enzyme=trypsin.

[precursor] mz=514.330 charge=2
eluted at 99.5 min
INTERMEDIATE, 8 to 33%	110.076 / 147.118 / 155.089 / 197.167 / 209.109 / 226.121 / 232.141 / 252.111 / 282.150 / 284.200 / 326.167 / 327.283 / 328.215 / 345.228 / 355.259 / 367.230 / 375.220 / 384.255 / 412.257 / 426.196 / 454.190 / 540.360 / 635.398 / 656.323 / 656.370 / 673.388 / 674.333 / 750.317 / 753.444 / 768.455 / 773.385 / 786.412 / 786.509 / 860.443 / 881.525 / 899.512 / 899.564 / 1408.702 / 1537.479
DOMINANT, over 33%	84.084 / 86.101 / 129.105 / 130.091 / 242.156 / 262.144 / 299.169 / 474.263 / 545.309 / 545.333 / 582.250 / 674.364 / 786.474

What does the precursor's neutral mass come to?
Taking the proton mass 1.00728 off the m/z and then multiplying by 2 gives 1026.645 Da.

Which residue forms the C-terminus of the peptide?
K, lysine.

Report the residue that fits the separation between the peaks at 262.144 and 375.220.
Measured gap 113.076 versus residue mass 113.084: a match to leucine or isoleucine (L/I).

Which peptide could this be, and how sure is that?
#1 KLIQGLLDK, 0.99

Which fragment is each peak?
262.144 -> y2, 327.283 -> a3, 375.220 -> y3, 540.360 -> b5, 545.333 -> y5, 656.370 -> y6-NH3, 673.388 -> y6, 768.455 -> y7-H2O, 786.474 -> y7, 899.564 -> y8

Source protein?
NADH-quinone oxidoreductase subunit D (nuoD, O25853, Helicobacter pylori), residues 200 to 208.

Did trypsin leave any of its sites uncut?
It contains 1, located after K1.

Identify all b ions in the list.
b5.